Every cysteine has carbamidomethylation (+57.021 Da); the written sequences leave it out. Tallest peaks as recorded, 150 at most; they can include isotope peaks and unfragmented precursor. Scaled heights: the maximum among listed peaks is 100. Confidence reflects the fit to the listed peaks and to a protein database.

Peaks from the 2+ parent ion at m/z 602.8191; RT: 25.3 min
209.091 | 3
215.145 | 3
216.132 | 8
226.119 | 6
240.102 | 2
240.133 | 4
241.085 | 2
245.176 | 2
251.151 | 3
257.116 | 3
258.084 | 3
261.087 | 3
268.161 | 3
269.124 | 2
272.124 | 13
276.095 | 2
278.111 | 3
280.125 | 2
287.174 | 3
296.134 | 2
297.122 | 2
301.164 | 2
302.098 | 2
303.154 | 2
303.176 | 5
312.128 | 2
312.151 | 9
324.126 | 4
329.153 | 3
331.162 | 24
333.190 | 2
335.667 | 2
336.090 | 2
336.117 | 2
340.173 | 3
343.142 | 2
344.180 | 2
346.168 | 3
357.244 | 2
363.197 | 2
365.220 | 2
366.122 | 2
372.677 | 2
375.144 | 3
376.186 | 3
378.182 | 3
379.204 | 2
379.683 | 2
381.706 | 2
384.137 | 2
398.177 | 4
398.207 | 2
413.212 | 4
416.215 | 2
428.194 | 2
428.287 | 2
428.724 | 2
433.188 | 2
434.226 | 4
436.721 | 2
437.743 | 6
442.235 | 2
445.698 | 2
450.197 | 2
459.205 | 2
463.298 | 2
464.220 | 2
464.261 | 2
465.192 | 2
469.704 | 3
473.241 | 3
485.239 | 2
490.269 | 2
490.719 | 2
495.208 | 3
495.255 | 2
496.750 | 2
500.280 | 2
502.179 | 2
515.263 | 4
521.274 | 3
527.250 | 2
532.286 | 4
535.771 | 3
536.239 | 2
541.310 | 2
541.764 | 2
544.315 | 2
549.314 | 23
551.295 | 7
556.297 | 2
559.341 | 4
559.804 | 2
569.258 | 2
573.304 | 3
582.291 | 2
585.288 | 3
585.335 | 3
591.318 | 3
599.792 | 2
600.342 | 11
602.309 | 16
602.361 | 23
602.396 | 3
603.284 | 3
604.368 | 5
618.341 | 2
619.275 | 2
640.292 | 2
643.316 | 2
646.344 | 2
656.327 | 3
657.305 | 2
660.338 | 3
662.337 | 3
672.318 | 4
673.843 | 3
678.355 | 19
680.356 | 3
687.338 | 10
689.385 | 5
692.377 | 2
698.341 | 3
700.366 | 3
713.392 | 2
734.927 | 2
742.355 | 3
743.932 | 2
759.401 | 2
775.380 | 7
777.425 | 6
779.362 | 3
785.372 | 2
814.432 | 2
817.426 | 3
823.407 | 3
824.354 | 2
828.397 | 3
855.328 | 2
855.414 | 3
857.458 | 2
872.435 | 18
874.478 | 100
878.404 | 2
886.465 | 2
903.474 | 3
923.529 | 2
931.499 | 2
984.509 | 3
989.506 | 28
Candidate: SKDPVEFVQR (secure, 99%)
PTMs: none
Elemental formula: C53H85N15O17
Share of listed intensity explained: 37%
Backbone bonds with an ion: 6 of 9
Precursor neutral mass: 1203.624 Da
Residues the ladder does not order: S1-K2, F7-V8, Q9-R10
Annotation:
  303.176 y2
  549.314 y4
  678.355 y5
  777.425 y6
  874.478 y7
  437.743 y7(2+)
  989.506 y8
  495.255 y8(2+)
  216.132 b2
  331.162 b3
  656.327 b6
  532.286 y4-NH3
  660.338 y5-H2O
  857.458 y7-NH3
  785.372 b7-H2O
  376.186 int VEF
  473.241 int PVEF
  700.366 int PVEFVQ

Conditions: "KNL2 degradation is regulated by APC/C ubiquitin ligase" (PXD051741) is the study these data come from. Sample from Arabidopsis thaliana. Experimental condition: extract: IgG bead affinity purification, in-gel tryptic digest. Protein cleavage by trypsin. The measurements were made on maXis.